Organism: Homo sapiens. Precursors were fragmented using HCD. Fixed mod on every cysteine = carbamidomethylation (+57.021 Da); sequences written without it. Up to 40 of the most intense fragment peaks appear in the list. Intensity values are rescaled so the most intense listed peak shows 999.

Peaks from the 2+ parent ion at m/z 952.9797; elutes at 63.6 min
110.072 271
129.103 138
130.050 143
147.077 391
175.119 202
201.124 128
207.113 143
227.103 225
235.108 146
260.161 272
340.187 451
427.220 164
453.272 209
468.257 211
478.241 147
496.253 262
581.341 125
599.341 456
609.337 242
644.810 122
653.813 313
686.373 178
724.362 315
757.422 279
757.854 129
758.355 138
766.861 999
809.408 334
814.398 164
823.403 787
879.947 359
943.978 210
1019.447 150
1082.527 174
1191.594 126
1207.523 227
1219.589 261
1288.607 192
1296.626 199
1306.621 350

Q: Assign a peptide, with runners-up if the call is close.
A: VTASHLDWTAHSPELLQ
Match confidence: 99%

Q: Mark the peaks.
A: 147.077 -> y_1, 260.161 -> y_2, 599.341 -> y_5, 686.373 -> y_6, 1296.626 -> y_11, 201.124 -> b_2, 496.253 -> b_5, 609.337 -> b_6, 724.362 -> b_7, 1082.527 -> b_10, 1219.589 -> b_11, 1306.621 -> b_12, 653.813 -> b_12++, 766.861 -> b_14++, 823.403 -> b_15++, 879.947 -> b_16++, 130.050 -> y_1-NH3, 478.241 -> b_5-H2O, 1288.607 -> b_12-H2O, 644.810 -> b_12-H2O++, 757.854 -> b_14-H2O++, 814.398 -> b_15-H2O++, 468.257 -> a_5, 581.341 -> a_6, 1191.594 -> a_11, 943.978 -> parent-H2O++, 227.103 -> int PE, 340.187 -> int PEL, 427.220 -> int SPEL, 453.272 -> int PELL, 110.072 -> H immonium, 758.355 -> b_14-H2O++ iso1

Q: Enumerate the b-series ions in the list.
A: b2, b5, b6, b7, b10, b11, b12, b14, b15 and b16.